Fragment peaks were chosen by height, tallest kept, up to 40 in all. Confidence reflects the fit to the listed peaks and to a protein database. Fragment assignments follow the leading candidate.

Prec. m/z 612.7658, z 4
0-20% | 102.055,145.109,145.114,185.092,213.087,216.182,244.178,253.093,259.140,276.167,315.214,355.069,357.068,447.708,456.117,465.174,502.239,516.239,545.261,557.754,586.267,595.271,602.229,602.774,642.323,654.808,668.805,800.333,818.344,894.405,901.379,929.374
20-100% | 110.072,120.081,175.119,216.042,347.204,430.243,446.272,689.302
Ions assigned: imm(E) 102.055; imm(H) 110.072; imm(F) 120.081; whole tag 145.109; y1 175.119; internal-DP-CO 185.092; internal-DP 213.087; imm(Y(ph)) 216.042; a1 216.182; b1 244.178; internal-DH 253.093; y2-NH3 259.140; y2 276.167; b2 315.214; y3 347.204; b3 430.243; y4 446.272; b7(2+) 447.708; internal-DPDH 465.174; b8(2+) 516.239; b9-H2O(2+) 557.754; b10-H2O(2+) 586.267; b10(2+) 595.271; internal-PDHDH 602.229; b5 642.323; b11(2+) 668.805; y5 689.302; y6-H2O 800.333; y6 818.344; b7 894.405; y7-H3PO4 901.379
Putative IDs: {"[iTRAQ4plex]-VADPDHDHTGFLT[Phospho]EY[Phospho]VATR": 0.95}
Monoisotopic mass: 2447.0318 Da
Backbone bonds with an ion: 14 of 18
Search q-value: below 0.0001
Stretches of unproven order: P4-D5, H6-D7, T9-G10, L12-T13

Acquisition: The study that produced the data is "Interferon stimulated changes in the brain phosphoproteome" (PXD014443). The sample analysed here came from Mus musculus. Experimental condition: material: primary astrocytes; extract: singly phosphorylated peptides; fraction: 2. The digest was prepared with trypsin. What were the spectra measured on? Q Exactive.